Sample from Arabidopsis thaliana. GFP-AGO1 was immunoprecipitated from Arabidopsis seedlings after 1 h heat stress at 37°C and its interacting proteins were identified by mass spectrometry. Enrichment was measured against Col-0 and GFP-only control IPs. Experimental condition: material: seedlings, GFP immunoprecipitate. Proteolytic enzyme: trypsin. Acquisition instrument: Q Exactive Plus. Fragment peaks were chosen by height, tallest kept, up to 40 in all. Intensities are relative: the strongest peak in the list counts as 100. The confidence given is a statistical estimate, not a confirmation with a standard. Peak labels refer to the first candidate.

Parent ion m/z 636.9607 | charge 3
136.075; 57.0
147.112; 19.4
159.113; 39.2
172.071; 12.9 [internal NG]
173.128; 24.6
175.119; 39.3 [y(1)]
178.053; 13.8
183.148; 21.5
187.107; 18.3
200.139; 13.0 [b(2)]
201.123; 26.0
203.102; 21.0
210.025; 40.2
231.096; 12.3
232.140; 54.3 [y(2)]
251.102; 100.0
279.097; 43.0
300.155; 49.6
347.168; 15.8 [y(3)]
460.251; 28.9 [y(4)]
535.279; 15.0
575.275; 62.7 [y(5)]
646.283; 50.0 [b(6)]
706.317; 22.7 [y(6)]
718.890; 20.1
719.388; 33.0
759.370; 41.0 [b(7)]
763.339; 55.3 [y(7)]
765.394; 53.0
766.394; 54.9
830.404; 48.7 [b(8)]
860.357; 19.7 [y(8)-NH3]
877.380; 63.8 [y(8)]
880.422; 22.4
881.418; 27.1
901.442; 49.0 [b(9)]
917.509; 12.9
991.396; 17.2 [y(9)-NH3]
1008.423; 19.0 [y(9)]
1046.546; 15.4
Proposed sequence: KAMDEAIAAMNGMDLDGR - secure, 99%
Modifications: none; Chemical formula: C76H129N23O28S3; Theoretical neutral mass: 1907.8540 Da; Cleavages seen: 13 of 17